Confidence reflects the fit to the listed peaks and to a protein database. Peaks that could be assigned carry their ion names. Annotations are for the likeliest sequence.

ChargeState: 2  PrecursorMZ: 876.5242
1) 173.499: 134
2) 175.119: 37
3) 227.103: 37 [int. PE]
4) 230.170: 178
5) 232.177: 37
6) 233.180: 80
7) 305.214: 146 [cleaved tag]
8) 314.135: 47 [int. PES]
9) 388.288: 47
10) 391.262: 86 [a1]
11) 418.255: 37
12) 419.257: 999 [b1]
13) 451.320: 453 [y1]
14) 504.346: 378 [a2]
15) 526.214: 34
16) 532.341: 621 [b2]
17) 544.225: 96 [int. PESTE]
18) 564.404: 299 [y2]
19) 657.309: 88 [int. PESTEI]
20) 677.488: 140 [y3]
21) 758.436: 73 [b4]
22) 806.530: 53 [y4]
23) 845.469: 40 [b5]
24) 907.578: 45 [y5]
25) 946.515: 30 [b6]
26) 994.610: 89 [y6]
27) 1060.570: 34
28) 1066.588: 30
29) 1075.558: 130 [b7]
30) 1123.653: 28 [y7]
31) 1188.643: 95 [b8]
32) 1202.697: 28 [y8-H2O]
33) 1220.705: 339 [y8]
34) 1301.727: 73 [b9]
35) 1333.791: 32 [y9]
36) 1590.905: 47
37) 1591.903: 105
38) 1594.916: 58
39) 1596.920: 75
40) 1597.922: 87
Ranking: {"[+304.2071]-NIPESTEILK[+304.2071]": "confident, 99%"}
Monoisotopic mass: 1751.0326 Da
Cleavages seen: 9 of 9
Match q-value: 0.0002

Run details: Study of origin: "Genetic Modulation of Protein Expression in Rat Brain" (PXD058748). The biological material was derived from Rattus norvegicus. For digestion, trypsin was used. Instrument = Orbitrap Fusion; fragmentation = HCD.